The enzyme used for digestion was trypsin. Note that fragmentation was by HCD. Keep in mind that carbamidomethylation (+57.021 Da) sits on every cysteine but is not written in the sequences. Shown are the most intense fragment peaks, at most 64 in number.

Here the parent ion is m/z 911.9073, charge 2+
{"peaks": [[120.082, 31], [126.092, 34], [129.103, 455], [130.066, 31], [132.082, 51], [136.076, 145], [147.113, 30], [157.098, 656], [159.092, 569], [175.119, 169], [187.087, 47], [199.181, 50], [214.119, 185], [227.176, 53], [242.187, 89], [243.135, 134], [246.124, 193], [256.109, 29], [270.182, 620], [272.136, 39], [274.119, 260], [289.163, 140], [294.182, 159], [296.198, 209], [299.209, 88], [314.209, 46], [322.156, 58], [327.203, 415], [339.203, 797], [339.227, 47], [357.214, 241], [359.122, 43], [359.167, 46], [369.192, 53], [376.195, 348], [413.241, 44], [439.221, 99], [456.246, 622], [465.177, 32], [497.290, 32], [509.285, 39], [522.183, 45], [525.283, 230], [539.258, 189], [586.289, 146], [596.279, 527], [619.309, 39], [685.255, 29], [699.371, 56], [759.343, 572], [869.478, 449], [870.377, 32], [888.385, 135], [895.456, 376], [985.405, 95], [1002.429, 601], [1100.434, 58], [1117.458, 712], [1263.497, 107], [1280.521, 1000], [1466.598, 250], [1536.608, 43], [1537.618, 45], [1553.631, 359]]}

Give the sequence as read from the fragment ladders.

For precursor m/z 911.9073 and charge 2+: neutral mass 1821.800 Da.

y ladder from the C-terminus, baseline water + proton = 19.018:
y1 175.119: +156.101 = R
y2 289.163: +114.044 = N
y3 376.195: +87.032 = S
y4 539.258: +163.063 = Y
y5 596.279: +57.021 = G
y6 759.343: +163.064 = Y
y7 888.385: +129.042 = E
y8 1002.429: +114.044 = N
y9 1117.458: +115.029 = D
y10 1280.521: +163.063 = Y
y11 1466.598: +186.077 = W
y12 1553.631: +87.033 = S
Delta (MH+ - last y): 269.18 = perhaps L/I + R (order unknown)

b series, N-terminal end first, starting from the mass of a proton (1.007):
b? 157.098: +156.091 = perhaps R, or G + V (order unknown)
b? 270.182: +113.084 = L/I
b? 357.214: +87.032 = S

Partial sequence: [156.091 Da]LSWYDNEYGYSNR. Each L may be isoleucine.

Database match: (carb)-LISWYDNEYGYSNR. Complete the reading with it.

Gap 156.091 -> (carb)-L (156.090)
Peptide mass: 1821.796 Da (calculated).

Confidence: 0.90
Peak identities:
- 129.103: a1
- 136.076: imm(Y)
- 157.098: b1
- 159.092: imm(W)
- 175.119: y1
- 242.187: a2
- 246.124: SW-CO internal
- 256.109: SW-H2O internal
- 270.182: b2
- 272.136: y2-NH3
- 274.119: SW internal
- 289.163: y2
- 339.203: b3-H2O
- 357.214: b3
- 359.122: DNE internal
- 359.167: y3-NH3
- 376.195: y3
- 465.177: WYD internal
- 522.183: YDNE internal
- 525.283: b4-H2O
- 539.258: y4
- 596.279: y5
- 759.343: y6
- 870.377: y7-H2O
- 888.385: y7
- 985.405: y8-NH3
- 1002.429: y8
- 1100.434: y9-NH3
- 1117.458: y9
- 1263.497: y10-NH3
- 1280.521: y10
- 1466.598: y11
- 1536.608: y12-NH3
- 1537.618: y12-NH3 13C
- 1553.631: y12